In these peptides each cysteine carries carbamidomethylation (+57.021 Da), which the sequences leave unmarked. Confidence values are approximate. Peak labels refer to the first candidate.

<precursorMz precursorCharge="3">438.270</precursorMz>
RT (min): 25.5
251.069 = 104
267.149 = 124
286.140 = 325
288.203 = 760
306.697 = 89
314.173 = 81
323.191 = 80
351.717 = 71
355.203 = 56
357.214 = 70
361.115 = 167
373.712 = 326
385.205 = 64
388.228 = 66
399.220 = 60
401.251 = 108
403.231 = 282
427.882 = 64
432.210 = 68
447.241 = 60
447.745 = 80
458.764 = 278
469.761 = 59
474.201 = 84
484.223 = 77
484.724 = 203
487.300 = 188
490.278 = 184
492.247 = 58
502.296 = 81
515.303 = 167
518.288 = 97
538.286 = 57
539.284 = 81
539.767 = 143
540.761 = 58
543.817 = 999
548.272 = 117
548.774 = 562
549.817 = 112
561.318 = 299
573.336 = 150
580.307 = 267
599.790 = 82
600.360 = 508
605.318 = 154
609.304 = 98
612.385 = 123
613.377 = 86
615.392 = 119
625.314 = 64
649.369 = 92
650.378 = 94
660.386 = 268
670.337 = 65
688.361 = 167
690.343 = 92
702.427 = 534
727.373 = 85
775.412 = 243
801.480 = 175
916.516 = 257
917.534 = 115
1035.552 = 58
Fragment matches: 388.228 = y(3) +NVR | 487.300 = y(4) +V | 615.392 = y(5) +K | 702.427 = y(6) +S | 351.717 = y(6)²⁺ | 401.251 = y(7)²⁺ +V | 916.516 = y(8) +D | 458.764 = y(8)²⁺ | 515.303 = y(9)²⁺ +L | 543.817 = y(10)²⁺ +G | 600.360 = y(11)²⁺ +L | 286.140 = int GLD
Interpretation: LLGLDVSKVNVR
How sure: 0.99
Also possible: none found
PTMs: none; Theoretical neutral mass: 1311.7874 Da; Intensity explained: 33%; Backbone bonds with an ion: 9 of 11; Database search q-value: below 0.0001; Species: Myxococcus xanthus; Measured neutral mass: 1311.788 Da

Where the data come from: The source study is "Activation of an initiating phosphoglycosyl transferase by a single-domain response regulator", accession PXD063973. Sample organism: Myxococcus xanthus DK 1622. Sample details: strain: DK1622 background; material: cells. Proteins were digested with trypsin. For these measurements the instrument was Orbitrap Exploris 480 and fragmentation was done by HCD.